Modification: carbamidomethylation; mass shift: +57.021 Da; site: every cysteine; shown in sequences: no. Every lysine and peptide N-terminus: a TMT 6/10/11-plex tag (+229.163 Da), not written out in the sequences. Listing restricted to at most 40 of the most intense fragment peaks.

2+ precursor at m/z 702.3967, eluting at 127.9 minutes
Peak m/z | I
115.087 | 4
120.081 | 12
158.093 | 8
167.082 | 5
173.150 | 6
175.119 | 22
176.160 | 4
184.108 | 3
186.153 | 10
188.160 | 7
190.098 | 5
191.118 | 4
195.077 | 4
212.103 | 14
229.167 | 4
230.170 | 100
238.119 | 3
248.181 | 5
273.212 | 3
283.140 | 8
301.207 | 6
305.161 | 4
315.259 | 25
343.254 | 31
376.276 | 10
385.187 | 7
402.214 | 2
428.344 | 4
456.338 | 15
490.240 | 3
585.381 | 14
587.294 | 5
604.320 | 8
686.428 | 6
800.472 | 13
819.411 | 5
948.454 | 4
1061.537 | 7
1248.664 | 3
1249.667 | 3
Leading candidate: LLETNPNAFR (99%)
Modified residues: only the fixed ones
Formula: C60[13C]4H103N16[15N]O18
Theoretical neutral mass: 1402.7772 Da
Share of listed intensity explained: 77%
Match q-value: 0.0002
Ions assigned:
immonium F: 120.081
y1-NH3: 158.093
y1: 175.119
NP-CO internal: 184.108
NP internal: 212.103
whole tag: 230.170
PNA internal: 283.140
y2-NH3: 305.161
a1: 315.259
b1: 343.254
a2: 428.344
b2: 456.338
y4-NH3: 490.240
b3: 585.381
y5-NH3: 587.294
y5: 604.320
b4: 686.428
b5: 800.472
y7: 819.411
y8: 948.454
y9: 1061.537

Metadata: Organism(s): Emiliania huxleyi. Proteins were proteolysed with trypsin. Instrument = Q Exactive HF; fragmentation = HCD.